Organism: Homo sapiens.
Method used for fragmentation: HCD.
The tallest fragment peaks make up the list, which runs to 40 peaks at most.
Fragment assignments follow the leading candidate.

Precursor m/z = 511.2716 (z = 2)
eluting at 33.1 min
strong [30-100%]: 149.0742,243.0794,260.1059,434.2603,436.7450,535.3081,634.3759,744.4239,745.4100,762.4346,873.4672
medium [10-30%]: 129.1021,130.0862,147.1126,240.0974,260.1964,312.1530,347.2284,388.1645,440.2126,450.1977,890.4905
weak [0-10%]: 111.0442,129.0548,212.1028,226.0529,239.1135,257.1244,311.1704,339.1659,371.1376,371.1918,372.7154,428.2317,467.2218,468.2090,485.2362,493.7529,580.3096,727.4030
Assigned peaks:
129.10	y1-H2O
130.09	y1-NH3
147.11	y1
243.08	b2-NH3
257.12	internal QQ
260.11	b2
260.20	y2
347.23	y3
371.14	b3-NH3
372.72	y7-H2O²⁺
388.16	b3
434.26	y4
436.75	y8-H2O²⁺
535.31	y5
634.38	y6
744.42	y7-H2O
745.41	y7-NH3
762.43	y7
873.47	y8-NH3
890.49	y8
Hits:
- MQQVTSSLK [near certain, 99%]
PTMs: none | Chemical formula: C42H76N12O15S | Bonds covered: 8 of 8 | Organism: Homo sapiens | Observed mass: 1020.529 Da | Residues whose order the peaks leave open: none